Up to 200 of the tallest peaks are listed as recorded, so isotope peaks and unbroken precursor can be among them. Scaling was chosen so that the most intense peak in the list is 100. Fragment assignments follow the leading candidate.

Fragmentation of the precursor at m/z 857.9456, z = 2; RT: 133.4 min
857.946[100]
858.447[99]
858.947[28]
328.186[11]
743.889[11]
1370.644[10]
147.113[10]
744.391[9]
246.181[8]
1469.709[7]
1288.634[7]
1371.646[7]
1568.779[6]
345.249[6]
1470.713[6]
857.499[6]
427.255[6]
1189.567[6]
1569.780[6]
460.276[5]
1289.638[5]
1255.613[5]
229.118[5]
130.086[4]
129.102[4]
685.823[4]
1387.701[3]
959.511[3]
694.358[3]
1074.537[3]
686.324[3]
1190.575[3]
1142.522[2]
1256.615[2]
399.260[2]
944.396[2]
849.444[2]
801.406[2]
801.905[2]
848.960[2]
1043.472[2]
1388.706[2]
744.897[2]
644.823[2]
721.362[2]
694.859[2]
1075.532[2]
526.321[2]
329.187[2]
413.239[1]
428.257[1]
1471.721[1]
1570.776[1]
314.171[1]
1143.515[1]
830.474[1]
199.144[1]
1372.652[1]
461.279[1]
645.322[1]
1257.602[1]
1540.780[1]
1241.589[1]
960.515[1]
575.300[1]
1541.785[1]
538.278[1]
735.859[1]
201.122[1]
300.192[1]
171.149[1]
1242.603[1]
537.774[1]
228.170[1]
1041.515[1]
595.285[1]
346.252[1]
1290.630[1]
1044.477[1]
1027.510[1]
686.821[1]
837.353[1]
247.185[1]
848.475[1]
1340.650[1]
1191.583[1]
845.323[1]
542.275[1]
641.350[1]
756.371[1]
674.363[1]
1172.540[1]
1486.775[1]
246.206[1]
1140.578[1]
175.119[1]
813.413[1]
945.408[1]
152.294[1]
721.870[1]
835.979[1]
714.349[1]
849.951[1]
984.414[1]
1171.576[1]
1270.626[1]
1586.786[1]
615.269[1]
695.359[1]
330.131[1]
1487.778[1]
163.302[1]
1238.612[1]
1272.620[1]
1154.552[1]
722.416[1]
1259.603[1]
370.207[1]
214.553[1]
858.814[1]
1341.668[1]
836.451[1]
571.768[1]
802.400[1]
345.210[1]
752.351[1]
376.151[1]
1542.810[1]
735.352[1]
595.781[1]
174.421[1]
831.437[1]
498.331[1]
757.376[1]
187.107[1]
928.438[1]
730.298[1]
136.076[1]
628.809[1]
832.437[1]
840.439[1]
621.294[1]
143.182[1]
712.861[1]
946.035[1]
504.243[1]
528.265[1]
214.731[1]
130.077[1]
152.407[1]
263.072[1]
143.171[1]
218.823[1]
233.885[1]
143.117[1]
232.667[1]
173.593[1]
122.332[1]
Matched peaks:
y1	147.113
y2	246.181
y3	345.249
y4	460.276
y5	575.300
y6	674.363
y7	830.474
y8	959.511
y9	1074.537
y9++	537.774
y10	1189.567
y10++	595.285
y11	1288.634
y11++	644.823
y12	1387.701
y12++	694.358
y13	1486.775
y13++	743.889
y14++	801.406
b2	229.118
b3	328.186
b4	427.255
b5	526.321
b6	641.350
b7	756.371
b9	1041.515
b10	1140.578
b11	1255.613
b12	1370.644
b12++	685.823
b13	1469.709
b13++	735.352
b14	1568.779
y1-H2O	129.102
y1-NH3	130.086
y2-H2O	228.170
y10-NH3	1172.540
y11-H2O	1270.626
a2	201.122
a3	300.192
a4	399.260
a5	498.331
a14	1540.780
prec-NH3++	849.444
prec++	857.946
int VV-CO	171.149
int VV	199.144
int DVV	314.171
int VDD	330.131
int DVVV	413.239
y2 M+1	247.185
b3 M+1	329.187
y3 M+1	346.252
b4 M+1	428.257
y4 M+1	461.279
y10++ M+1	595.781
y11++ M+1	645.322
b12++ M+1	686.324
b12++ M+2	686.821
y12++ M+1	694.859
y12++ M+2	695.359
y13++ M+1	744.391
y13++ M+2	744.897
b7 M+1	757.376
y14++ M+1	801.905
y14++ M+2	802.400
prec-NH3++ M+1	849.951
prec++ M+1	858.447
prec++ M+2	858.947
y8 M+1	960.515
y9 M+1	1075.532
y10 M+1	1190.575
y10 M+2	1191.583
b11 M+1	1256.615
y11 M+1	1289.638
y11 M+2	1290.630
b12 M+1	1371.646
b12 M+2	1372.652
y12 M+1	1388.706
b13 M+1	1470.713
b13 M+2	1471.721
y13 M+1	1487.778
a14 M+1	1541.785
b14 M+1	1569.780
b14 M+2	1570.776
Potential peptides:
* IDVVVDDERVDDVVK | 99%
Mods: none
Error: -1.1 ppm
Bond coverage: 14 of 14
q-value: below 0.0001
Observed mass: 1713.877 Da
Residues whose order the peaks leave open: none

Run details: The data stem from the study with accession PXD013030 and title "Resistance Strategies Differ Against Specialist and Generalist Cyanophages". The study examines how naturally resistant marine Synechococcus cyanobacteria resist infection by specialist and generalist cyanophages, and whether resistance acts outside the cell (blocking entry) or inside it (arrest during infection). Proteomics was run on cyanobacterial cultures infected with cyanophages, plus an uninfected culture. Conditions of this sample: organism: Synechococcus; treatment: uninfected. The proteins had been digested by trypsin. MS instrument: Q Exactive | fragmentation: HCD.